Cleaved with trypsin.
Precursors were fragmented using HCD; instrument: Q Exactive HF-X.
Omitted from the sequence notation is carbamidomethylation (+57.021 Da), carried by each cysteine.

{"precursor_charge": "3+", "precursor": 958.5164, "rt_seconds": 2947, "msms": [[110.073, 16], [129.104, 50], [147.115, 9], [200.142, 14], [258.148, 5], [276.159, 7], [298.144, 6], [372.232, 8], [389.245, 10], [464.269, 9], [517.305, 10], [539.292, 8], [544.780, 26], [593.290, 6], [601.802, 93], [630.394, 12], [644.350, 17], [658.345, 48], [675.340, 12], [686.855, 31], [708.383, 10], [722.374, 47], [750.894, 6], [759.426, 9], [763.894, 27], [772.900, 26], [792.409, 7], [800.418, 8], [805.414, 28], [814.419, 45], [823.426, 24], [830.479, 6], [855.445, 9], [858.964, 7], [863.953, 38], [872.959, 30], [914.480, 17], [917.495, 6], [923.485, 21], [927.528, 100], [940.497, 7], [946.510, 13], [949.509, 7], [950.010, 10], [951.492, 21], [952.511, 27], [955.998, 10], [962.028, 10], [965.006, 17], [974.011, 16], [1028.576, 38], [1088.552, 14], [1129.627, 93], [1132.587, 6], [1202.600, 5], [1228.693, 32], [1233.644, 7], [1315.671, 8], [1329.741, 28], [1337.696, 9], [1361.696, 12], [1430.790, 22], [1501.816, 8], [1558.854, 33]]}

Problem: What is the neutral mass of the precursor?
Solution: The calculation (m/z − 1.00728) × 3 returns 2872.527 Da.

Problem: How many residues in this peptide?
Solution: Peptide length = 27 residues.

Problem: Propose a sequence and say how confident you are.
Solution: KATASTDYLHNIGATTVTTPAELQLEK (0.99)

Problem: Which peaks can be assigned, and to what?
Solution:
110.073 → imm H
129.104 → y1-H2O
147.115 → y1
200.142 → b2
258.148 → y2-H2O
276.159 → y2
298.144 → PAE internal
372.232 → b4
389.245 → y3
464.269 → y8^2+
517.305 → y4
539.292 → PAELQ internal
544.780 → b10^2+
593.290 → b11-NH3^2+
601.802 → b11^2+
630.394 → y5
658.345 → b12^2+
675.340 → b7
686.855 → b13^2+
722.374 → b14^2+
763.894 → b15-H2O^2+
772.900 → b15^2+
814.419 → b16-H2O^2+
823.426 → b16^2+
830.479 → y7
863.953 → b17-H2O^2+
872.959 → b17^2+
914.480 → b18-H2O^2+
923.485 → b18^2+
927.528 → y8
951.492 → b9
952.511 → precursor-H2O^3+
962.028 → y18^2+
965.006 → b19-H2O^2+
974.011 → b19^2+
1028.576 → y9
1088.552 → b10
1129.627 → y10
1202.600 → b11
1228.693 → y11
1315.671 → b12
1329.741 → y12
1337.696 → y25^2+
1430.790 → y13
1558.854 → y15

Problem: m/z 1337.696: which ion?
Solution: Peak m/z 1337.696 -> y25^2+: the last 25 residues (TASTDYLHNIGATTVTTPAELQLEK), charge 2+.

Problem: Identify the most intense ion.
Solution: The ion at m/z 927.528 is y8, corresponding to the last 8 residues (PAELQLEK), charge 1+.

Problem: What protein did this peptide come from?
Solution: Oxidoreductase (CKN69_06780, A0A7Z8CYF0, Carnobacterium divergens), residues 190 to 216 (shared; other genes: 1).